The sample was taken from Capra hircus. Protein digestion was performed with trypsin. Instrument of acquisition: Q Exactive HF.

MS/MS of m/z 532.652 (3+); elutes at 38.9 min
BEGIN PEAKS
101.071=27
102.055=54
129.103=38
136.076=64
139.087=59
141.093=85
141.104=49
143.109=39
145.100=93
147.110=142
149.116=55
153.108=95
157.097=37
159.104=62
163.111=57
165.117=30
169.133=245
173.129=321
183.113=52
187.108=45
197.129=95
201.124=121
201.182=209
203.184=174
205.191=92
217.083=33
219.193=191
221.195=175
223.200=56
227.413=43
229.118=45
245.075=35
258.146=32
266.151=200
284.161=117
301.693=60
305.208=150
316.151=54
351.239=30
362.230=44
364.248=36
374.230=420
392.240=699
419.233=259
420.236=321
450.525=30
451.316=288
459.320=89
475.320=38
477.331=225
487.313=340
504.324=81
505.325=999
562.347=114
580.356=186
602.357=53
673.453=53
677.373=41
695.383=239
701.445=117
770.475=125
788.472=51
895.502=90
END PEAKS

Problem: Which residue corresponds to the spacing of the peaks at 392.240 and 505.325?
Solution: They sit 113.085 apart, and that matches leucine or isoleucine (L/I) (residue mass 113.084).

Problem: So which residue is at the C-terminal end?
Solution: Lysine (K).

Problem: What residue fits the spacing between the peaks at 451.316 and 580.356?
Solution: Between the peaks lies a gap of 129.040, matching glutamate (E), for which the residue mass is 129.043.

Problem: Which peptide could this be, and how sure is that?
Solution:
* (itraq8)-SIPVSLDEK(itraq8) (0.99)

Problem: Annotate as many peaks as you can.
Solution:
b2	505.325
b1	392.240
b2-H2O	487.313
internal SL-CO	173.129
y1	451.316
internal PV-CO	169.133
y3	695.383
a2	477.331
y2	580.356
tag ion	305.208
internal SL	201.124
b4	701.445
y2-H2O	562.347
internal PV	197.129
y5	895.502
imm. E	102.055
internal SLD	316.151
a4	673.453
internal SL-H2O	183.113
b5	788.472
internal LD	229.118
internal VS	187.108
y3-H2O	677.373
a1	364.248
internal DE	245.075

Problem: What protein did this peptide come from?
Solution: Dmx like 1 (DMXL1, A0A452FTI2), residues 890 to 898 (shared; other genes: 5).

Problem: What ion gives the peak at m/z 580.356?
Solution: Assignment for m/z 580.356: y2, i.e. the last 2 residues (EK), charge 1+.

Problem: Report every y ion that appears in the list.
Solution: y1, y2, y3 and y5.